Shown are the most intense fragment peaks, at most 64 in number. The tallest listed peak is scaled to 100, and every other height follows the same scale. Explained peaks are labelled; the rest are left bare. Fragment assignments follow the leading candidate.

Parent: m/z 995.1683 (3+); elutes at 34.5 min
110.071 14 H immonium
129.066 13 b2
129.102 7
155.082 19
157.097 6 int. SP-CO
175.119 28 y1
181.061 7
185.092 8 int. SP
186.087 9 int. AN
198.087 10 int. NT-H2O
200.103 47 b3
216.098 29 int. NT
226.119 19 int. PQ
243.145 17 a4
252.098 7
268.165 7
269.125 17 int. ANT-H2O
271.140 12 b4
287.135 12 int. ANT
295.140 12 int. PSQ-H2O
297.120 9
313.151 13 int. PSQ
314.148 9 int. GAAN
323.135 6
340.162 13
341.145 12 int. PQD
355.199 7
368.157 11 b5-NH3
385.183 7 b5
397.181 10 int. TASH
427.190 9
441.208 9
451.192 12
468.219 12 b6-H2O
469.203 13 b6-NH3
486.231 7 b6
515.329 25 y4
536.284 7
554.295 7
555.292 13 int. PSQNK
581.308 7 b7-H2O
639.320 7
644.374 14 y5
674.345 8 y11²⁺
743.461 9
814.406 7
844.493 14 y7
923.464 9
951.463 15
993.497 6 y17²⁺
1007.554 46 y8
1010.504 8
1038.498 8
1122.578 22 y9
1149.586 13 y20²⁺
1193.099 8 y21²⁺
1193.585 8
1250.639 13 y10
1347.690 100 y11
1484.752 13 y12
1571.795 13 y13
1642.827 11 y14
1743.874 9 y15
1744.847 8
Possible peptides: {"AGAANTLSPSQNKTASHPQDYTVENLIR": 0.99}
Elemental formula: C126H203N39O45
Error: +1.2 ppm
Explained intensity: 77%
Residues the ladder does not order: A1-G2, P9-Q11, N12-K13, T22-V23, N25-I27

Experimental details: Sample details: run type: standard. The fragmentation method was HCD. The peptides are synthetic standards.